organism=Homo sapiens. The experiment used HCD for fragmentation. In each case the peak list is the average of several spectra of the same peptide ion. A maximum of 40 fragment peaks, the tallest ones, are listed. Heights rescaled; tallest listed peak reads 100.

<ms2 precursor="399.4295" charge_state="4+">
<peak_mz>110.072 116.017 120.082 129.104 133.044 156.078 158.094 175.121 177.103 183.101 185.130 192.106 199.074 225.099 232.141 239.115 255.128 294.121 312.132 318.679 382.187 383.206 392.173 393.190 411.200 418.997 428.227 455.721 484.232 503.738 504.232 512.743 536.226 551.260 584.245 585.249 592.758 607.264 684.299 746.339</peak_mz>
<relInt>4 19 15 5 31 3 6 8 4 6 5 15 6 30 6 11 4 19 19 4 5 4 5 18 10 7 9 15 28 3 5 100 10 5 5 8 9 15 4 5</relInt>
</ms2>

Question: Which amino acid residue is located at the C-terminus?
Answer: The residue is arginine (R).

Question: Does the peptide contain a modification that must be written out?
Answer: Yes. What should be reported: carbamidomethylation on C5 and carbamidomethylation on C13.

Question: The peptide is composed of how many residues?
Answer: It contains 15 residues.

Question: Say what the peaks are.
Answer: 175.121 [y1]; 232.141 [y2]; 392.173 [y3]; 536.226 [y5]; 607.264 [y6]; 382.187 [y7^2]; 255.128 [y7^3]; 455.721 [y8^2]; 484.232 [y9^2]; 512.743 [y10^2]; 592.758 [y11^2]; 225.099 [b2]; 312.132 [b3]; 411.200 [b4]; 158.094 [y1-NH3]; 746.339 [y7-NH3]; 503.738 [y10-H2O^2]; 504.232 [y10-NH3^2]; 584.245 [y11-NH3^2]; 294.121 [b3-H2O]; 393.190 [b4-H2O]; 383.206 [a4]; 110.072 [H immonium]; 120.082 [F immonium]; 133.044 [C(cam) immonium]

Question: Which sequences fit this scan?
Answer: SHSVC(+57.02)GGFRAGSC(+57.02)GR
ID confidence: very high, 99%

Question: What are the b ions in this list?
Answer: b2, b3 and b4.

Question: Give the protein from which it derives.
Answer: Keratin, type II cuticular Hb3 (KRT83, P78385), residues 52 to 66 (shared; other genes: 2).

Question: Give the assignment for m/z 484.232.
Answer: That's y9^2 at m/z 484.232, in other words the last 9 residues (GFRAGSCGR), charge 2+.

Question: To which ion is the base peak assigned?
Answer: Peak m/z 512.743 -> y10^2: the last 10 residues (GGFRAGSCGR), charge 2+.